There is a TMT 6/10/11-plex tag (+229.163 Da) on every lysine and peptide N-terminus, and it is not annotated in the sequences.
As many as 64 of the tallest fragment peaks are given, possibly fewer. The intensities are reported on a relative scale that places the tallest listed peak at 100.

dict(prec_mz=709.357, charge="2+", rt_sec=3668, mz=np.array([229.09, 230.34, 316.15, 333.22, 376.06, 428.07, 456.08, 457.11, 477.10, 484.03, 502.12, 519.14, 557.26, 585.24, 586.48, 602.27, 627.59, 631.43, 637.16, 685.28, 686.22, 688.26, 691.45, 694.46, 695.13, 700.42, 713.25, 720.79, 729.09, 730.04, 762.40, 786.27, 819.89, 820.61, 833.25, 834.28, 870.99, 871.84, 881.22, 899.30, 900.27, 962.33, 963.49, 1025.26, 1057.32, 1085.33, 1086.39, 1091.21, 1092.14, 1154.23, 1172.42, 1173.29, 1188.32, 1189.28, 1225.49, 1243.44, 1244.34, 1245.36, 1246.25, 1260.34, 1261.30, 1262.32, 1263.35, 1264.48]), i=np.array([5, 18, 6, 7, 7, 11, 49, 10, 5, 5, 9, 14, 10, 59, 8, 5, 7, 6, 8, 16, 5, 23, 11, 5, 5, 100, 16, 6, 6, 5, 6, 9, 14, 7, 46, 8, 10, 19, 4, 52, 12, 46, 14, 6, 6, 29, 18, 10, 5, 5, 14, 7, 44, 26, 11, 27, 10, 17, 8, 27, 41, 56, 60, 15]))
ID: PEEQWWSAR (prob. 99%)
Mods: only the fixed ones
Chemical formula: C62[13C]4H93N16[15N]O18
Calculated mass: 1416.6989 Da
Matched intensity: 58%
Backbone bonds with an ion: 8 of 8
From protein: Crk-like protein (CRKL, P46109)
Protein positions: 156-164
Taxon: Homo sapiens
Precursor neutral mass: 1416.699 Da
Order taken from the database: none
Fragment annotation: 700.42 [p-18^2], 585.24 [b3], 899.30 [b5], 456.08 [b2], 833.25 [y6], 962.33 [y7], 1085.33 [b6], 1243.44 [b8], 688.26 [y5-17], 1086.39 [b6 isotope], 685.28 [a4], 713.25 [b4], 963.49 [y7 isotope], 519.14 [y4], 1172.42 [b7], 900.27 [b5 isotope], 1225.49 [b8-18], 428.07 [a2], 1091.21 [y8], 1244.34 [b8 isotope], 457.11 [b2 isotope], 557.26 [a3], 502.12 [y4-17], 834.28 [y6 isotope], 1173.29 [b7 isotope], 333.22 [y3], 316.15 [y3-17], 1057.32 [a6], 1092.14 [y8 isotope], 695.13 [b4-18], 229.09 [y2-17], 881.22 [b5-18]

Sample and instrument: This one is from Homo sapiens. Recorded for this sample: strain: WM3918; material: melanoma cells; genotype: CRKL overexpression; extract: anti-V5 immunoprecipitation; multiplexed groups: V5-tagged CRKL bait (6 replicates) and untagged CRKL control (5 replicates). Protein cleavage by trypsin. Precursors were fragmented using CID; instrument: Orbitrap Fusion Lumos. Fragment masses are of low resolution, good to about 0.5 m/z.